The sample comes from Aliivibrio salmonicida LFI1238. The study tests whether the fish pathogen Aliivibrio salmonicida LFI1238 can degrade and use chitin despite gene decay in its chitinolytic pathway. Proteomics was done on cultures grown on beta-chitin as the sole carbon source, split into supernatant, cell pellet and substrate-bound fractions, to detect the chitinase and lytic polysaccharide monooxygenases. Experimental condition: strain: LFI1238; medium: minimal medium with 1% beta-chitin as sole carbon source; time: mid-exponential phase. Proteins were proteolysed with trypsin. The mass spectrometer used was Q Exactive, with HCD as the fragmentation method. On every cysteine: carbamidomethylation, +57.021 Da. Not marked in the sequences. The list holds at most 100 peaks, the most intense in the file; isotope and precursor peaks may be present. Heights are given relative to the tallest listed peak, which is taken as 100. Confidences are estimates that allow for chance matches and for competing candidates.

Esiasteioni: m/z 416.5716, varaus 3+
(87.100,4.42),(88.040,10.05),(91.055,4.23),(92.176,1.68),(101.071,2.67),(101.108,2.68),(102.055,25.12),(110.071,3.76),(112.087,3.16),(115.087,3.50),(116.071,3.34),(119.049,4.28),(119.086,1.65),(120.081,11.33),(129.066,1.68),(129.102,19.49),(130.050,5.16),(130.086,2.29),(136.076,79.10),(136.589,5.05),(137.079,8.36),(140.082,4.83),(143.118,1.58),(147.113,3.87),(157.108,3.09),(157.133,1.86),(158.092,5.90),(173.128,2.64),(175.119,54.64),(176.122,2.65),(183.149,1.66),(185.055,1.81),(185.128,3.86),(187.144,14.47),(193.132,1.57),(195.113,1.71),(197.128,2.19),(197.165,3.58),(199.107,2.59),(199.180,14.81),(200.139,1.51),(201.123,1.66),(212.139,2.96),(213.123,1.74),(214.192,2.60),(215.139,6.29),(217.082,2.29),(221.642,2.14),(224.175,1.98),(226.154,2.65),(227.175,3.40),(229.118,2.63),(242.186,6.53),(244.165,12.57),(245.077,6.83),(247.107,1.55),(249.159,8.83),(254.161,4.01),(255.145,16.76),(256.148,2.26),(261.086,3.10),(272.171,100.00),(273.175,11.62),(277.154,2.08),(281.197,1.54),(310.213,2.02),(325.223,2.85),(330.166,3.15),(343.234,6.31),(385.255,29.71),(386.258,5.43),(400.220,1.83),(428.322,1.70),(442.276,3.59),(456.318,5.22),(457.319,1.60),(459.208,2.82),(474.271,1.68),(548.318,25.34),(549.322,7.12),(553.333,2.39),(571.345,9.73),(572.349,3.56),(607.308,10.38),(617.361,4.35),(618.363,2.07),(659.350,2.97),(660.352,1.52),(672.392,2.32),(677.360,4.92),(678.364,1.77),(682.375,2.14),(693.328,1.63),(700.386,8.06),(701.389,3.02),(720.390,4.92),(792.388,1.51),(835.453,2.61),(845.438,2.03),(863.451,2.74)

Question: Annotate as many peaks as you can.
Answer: imm D at 88.040 | a1 at 101.108 | imm E at 102.055 | imm R-NH3 at 112.087 | imm Y at 136.076 | y2++ at 136.589 | imm Y isotope at 137.079 | y1-H2O at 157.108 | y1-NH3 at 158.092 | y1 at 175.119 | y1 isotope at 176.122 | int LT-CO at 187.144 | y3++ at 193.132 | int LT-H2O at 197.128 | int LD-CO at 201.123 | a2 at 214.192 | int LT at 215.139 | int DE-CO at 217.082 | b2-H2O at 224.175 | int LD at 229.118 | b2 at 242.186 | int DE at 245.077 | int YI-CO at 249.159 | y2-H2O at 254.161 | y2-NH3 at 255.145 | y2-NH3 isotope at 256.148 | y2 at 272.171 | y2 isotope at 273.175 | int YI at 277.154 | b3-H2O at 325.223 | int TLD at 330.166 | b3 at 343.234 | y3 at 385.255 | y3 isotope at 386.258 | a4 at 428.322 | b4 at 456.318 | b4 isotope at 457.319 | int TLDE at 459.208 | y4 at 548.318 | y4 isotope at 549.322 | b5-H2O at 553.333 | b5 at 571.345 | b5 isotope at 572.349 | y5-H2O at 659.350 | y5-H2O isotope at 660.352 | a6 at 672.392 | y5 at 677.360 | y5 isotope at 678.364 | b6-H2O at 682.375 | b6 at 700.386 | b6 isotope at 701.389 | y6 at 792.388 | a7 at 835.453 | b7-H2O at 845.438 | b7 at 863.451

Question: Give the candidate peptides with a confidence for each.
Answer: KLTLDEYIPR
Reliability: very strong
Also possible: n/a

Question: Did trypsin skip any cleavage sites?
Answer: missed=1; after K1.

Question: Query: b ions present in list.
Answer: b2, b3, b4, b5, b6 and b7.

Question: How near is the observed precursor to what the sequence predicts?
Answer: The calculated m/z comes out at 416.5713, for an error of +0.7 ppm.

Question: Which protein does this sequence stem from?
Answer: Exported protein (VSAL_I1069, B6EIW0), residues 72 to 81.